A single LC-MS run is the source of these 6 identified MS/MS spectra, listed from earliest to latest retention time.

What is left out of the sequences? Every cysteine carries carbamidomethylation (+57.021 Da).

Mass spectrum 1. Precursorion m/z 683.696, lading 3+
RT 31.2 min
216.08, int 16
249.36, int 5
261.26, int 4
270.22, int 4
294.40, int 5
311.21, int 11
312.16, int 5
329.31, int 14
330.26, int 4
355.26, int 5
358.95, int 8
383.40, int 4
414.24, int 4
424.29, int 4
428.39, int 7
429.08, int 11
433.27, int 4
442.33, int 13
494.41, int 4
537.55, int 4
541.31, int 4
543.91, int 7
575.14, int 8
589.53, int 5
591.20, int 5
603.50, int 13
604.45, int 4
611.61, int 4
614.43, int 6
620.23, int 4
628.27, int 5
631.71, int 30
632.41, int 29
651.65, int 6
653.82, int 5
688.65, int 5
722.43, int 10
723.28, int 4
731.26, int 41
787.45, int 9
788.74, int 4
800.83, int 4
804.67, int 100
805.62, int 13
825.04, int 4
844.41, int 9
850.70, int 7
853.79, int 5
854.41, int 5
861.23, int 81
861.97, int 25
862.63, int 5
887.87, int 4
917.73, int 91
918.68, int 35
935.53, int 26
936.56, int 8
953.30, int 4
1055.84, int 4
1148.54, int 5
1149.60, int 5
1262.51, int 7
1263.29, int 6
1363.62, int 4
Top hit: SKIIFVVGGPGSGKGTQCEK
Reliability: almost certain
Backbone bonds with an ion: 8 of 19; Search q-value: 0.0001
Peak annotations: 722.43 [y6], 1148.54 [y11], 603.50 [y12++], 1262.51 [y13], 631.71 [y13++], 731.26 [y15++], 804.67 [y16++], 861.23 [y17++], 917.73 [y18++], 216.08 [b2], 329.31 [b3], 442.33 [b4], 589.53 [b5], 787.45 [b7], 844.41 [b8], 311.21 [b3-H2O], 424.29 [b4-H2O], 723.28 [y6 13C], 1149.60 [y11 13C]

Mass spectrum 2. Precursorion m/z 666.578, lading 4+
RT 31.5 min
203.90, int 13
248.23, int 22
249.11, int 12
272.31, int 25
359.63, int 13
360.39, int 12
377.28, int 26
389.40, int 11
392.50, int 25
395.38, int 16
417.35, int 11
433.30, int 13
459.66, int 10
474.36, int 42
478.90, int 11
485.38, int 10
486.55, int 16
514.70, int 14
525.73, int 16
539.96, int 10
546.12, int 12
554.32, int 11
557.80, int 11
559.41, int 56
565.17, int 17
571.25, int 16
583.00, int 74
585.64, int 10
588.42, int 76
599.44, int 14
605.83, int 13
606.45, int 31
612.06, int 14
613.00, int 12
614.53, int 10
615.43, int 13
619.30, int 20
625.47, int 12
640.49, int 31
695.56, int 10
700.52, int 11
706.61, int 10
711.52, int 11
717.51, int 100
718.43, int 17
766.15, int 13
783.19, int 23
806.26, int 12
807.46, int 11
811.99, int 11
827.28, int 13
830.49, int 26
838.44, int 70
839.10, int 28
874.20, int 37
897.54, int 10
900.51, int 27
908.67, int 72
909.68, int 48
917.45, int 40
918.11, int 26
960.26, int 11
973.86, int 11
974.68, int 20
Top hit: AVVVHAGEDDLGRGGNQASLENGNAGR
Reliability: highly likely
Backbone bonds with an ion: 6 of 26; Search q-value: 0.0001
Peak annotations: 417.35 [y4], 474.36 [y5], 588.42 [y6], 830.49 [y8], 838.44 [b17++], 874.20 [b18++], 900.51 [y9-NH3], 908.67 [b19-H2O++], 717.51 [y7 or b15++], 917.45 [y9 or b19++]

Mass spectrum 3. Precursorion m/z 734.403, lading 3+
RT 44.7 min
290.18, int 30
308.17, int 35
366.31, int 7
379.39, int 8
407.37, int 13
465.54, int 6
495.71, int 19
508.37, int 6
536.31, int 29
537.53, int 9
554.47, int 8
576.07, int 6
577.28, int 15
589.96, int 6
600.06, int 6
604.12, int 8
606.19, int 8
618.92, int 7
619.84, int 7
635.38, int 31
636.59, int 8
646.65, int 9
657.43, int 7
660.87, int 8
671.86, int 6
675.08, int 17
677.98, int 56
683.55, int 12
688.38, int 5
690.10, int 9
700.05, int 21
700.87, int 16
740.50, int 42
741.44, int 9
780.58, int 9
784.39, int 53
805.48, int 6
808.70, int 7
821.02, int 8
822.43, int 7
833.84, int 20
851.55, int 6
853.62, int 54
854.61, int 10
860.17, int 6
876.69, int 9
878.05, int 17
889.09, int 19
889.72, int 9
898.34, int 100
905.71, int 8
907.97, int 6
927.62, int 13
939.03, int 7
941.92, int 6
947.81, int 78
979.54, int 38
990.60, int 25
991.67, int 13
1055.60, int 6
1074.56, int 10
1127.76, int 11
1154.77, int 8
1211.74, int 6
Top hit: GIHVEVPAAEAHHLGPLQVAR
Reliability: almost certain
Backbone bonds with an ion: 14 of 20; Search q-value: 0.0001
Peak annotations: 683.55 [y6], 740.50 [y7], 853.62 [y8], 990.60 [y9], 1127.76 [y10], 600.06 [y11++], 700.05 [y13++], 784.39 [y15++], 833.84 [y16++], 898.34 [y17++], 947.81 [y18++], 677.98 [y19+++], 308.17 [b3], 407.37 [b4], 536.31 [b5], 635.38 [b6], 1074.56 [b11], 1211.74 [b12], 606.19 [b12++], 675.08 [b13++], 808.70 [b16++], 577.28 [b17+++], 889.09 [y17-H2O++], 290.18 [b3-H2O], 508.37 [a5], 741.44 [y7 13C], 854.61 [y8 13C], 991.67 [y9 13C]

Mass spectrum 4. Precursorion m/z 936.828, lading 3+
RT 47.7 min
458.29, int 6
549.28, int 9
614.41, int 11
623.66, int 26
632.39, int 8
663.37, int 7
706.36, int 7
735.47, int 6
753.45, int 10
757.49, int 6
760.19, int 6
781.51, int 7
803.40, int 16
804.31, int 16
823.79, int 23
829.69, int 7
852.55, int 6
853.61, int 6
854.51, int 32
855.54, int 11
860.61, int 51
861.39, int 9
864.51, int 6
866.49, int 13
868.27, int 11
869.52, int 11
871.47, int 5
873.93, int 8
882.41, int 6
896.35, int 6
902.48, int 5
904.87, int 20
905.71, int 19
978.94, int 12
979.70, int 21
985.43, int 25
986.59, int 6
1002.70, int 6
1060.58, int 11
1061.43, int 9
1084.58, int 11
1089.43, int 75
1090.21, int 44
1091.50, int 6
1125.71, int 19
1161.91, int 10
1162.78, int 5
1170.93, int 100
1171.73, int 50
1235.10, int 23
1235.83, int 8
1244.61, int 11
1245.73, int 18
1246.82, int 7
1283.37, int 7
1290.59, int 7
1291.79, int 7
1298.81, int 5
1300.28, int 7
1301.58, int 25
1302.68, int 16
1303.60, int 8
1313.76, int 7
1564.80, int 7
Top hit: IVQKYGYTHLSTGDLLRAEVSSGSAR
Reliability: highly likely
Backbone bonds with an ion: 10 of 25; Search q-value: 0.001
Peak annotations: 663.37 [y7], 1245.73 [y12], 623.66 [y12++], 760.19 [y15++], 803.40 [y16++], 978.94 [y19++], 1060.58 [y20++], 1089.43 [y21++], 1170.93 [y22++], 1235.10 [y23++], 823.79 [y23+++], 1298.81 [y24++], 866.49 [y24+++], 632.39 [b5], 852.55 [b7], 1290.59 [b11], 614.41 [b5-H2O], 1246.82 [y12 13C]

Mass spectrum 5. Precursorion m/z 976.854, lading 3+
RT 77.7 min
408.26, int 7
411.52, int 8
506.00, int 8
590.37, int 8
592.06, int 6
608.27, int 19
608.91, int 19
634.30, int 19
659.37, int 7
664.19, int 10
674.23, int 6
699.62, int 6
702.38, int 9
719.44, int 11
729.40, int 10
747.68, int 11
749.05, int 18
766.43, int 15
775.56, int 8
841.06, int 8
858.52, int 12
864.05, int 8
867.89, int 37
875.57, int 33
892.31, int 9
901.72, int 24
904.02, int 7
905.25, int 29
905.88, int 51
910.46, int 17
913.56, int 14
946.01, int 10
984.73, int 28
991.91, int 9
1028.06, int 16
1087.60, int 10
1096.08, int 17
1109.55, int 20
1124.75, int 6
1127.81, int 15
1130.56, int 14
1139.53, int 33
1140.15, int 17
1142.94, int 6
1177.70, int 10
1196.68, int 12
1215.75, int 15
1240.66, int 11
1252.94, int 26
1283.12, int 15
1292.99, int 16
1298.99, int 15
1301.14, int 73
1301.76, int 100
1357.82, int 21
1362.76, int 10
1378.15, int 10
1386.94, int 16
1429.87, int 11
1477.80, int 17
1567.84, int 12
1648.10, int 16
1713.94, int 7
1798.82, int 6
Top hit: TIIPLISQCTPKVDFPQDQLSTLTGR
Reliability: almost certain
Backbone bonds with an ion: 14 of 25; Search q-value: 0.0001
Peak annotations: 634.30 [y6], 747.68 [y7], 875.57 [y8], 1215.75 [y11], 1362.76 [y12], 1477.80 [y13], 901.72 [y16++], 1096.08 [y19++], 1139.53 [y20++], 1252.94 [y22++], 1301.14 [y23++], 867.89 [y23+++], 1357.82 [y24++], 1127.81 [b10], 1713.94 [b15], 1298.99 [b23++], 1378.15 [b25++], 729.40 [y7-H2O], 858.52 [y8-NH3], 1109.55 [b10-H2O], 905.88 [y24+++ or b16++]

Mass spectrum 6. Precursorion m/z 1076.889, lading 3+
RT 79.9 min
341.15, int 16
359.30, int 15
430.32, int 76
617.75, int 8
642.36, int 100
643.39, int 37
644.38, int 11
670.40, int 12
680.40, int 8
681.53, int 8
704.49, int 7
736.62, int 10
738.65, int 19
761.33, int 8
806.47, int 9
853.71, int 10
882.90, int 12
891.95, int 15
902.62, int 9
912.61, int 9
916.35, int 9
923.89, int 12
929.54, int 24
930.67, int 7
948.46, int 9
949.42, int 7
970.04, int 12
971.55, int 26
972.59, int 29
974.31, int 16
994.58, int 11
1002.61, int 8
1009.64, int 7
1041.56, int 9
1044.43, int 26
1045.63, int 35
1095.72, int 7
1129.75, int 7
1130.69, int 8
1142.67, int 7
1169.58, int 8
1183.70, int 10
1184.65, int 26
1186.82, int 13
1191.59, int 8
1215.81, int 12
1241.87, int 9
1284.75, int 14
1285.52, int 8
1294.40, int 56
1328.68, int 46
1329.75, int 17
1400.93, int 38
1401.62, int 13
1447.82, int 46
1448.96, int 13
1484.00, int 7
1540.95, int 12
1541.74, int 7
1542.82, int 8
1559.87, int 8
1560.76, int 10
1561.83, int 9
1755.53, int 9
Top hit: SRPTSITWDGLNPDKLYTLVLTDPDAPSR
Reliability: almost certain
Backbone bonds with an ion: 13 of 28; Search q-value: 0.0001; From protein: Phosphatidylethanolamine-binding protein 1 (PEBP1, A0A8D1IYQ4); Taxon: Sus scrofa
Peak annotations: 359.30 [y3], 430.32 [y4], 642.36 [y6], 971.55 [y9], 1183.70 [y11], 1284.75 [y12], 1447.82 [y13], 1560.76 [y14], 902.62 [y16++], 341.15 [b3], 929.54 [b8], 1044.43 [b9], 1328.68 [b12], 891.95 [b16++], 1129.75 [b20++], 1542.82 [y14-H2O], 912.61 [b8-NH3], 1294.40 [y23++ or b23++], 643.39 [y6 13C], 930.67 [b8 13C], 1329.75 [b12 13C], 1448.96 [y13 13C], 1561.83 [y14 13C]

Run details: Taxon: Sus scrofa domesticus. Digestion protease: trypsin. Data were collected with CID fragmentation on LTQ Orbitrap Velos. Fragment tolerance: 0.5 m/z.